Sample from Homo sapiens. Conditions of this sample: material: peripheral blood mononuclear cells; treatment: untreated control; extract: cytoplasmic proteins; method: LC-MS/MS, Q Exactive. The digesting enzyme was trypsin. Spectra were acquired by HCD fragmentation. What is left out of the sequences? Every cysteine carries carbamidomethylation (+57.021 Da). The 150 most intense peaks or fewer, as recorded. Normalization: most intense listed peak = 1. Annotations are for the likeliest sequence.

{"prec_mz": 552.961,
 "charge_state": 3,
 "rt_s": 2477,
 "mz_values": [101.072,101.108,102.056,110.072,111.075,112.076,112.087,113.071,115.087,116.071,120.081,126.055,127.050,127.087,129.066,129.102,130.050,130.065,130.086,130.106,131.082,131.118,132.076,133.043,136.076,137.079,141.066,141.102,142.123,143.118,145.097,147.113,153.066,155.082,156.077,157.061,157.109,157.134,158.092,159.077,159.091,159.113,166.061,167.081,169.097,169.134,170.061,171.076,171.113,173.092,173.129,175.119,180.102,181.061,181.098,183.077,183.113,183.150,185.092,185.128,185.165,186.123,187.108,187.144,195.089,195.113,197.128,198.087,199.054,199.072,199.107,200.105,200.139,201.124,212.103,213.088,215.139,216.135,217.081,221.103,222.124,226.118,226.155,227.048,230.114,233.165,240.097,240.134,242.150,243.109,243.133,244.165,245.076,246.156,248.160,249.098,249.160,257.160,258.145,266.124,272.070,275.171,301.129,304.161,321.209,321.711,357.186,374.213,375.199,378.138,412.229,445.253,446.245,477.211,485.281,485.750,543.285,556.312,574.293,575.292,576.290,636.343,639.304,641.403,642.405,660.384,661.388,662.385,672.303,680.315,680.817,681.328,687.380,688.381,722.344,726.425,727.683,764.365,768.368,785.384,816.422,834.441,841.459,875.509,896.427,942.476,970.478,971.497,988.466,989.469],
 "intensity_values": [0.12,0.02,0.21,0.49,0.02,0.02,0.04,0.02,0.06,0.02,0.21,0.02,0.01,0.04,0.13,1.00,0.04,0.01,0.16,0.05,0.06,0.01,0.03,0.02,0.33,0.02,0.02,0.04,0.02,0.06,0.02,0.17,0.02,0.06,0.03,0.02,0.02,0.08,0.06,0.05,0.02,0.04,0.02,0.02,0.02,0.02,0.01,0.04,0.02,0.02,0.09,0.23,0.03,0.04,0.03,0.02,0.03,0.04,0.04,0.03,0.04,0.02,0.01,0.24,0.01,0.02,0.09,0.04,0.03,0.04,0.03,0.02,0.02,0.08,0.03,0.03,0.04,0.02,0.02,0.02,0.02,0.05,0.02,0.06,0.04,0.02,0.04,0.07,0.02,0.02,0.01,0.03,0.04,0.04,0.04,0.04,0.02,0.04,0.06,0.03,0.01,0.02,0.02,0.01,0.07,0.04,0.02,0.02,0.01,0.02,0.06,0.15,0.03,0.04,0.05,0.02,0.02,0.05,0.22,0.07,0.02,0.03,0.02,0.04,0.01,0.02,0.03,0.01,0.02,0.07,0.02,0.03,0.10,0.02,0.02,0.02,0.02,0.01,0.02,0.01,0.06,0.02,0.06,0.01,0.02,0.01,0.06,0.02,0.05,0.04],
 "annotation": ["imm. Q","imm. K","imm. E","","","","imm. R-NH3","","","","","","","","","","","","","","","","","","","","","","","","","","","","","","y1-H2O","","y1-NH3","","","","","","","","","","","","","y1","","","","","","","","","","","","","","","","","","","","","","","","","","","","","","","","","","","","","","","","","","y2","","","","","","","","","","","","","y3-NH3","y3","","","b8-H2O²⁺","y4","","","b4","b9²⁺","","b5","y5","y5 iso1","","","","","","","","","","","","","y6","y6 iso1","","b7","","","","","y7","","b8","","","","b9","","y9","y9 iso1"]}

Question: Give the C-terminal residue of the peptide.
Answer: Arginine [R].

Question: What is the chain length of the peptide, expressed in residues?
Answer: Its length is 15 residues.

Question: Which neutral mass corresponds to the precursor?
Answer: Neutral mass = 3 × (m/z − 1.00728) = 1655.861 Da.

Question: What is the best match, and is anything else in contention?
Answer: RKAEALGDELEAQAR
P(correct): 99%

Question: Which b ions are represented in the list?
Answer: b4, b5, b7, b8 and b9.

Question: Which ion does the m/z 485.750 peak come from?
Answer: The signal at m/z 485.750 corresponds to b9²⁺, namely the first 9 residues (RKAEALGDE), charge 2+.

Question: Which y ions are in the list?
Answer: y1, y2, y3, y4, y5, y6, y7 and y9.

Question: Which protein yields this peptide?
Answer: Coiled-coil domain-containing protein 88B (CCDC88B, A6NC98), residues 739 to 753.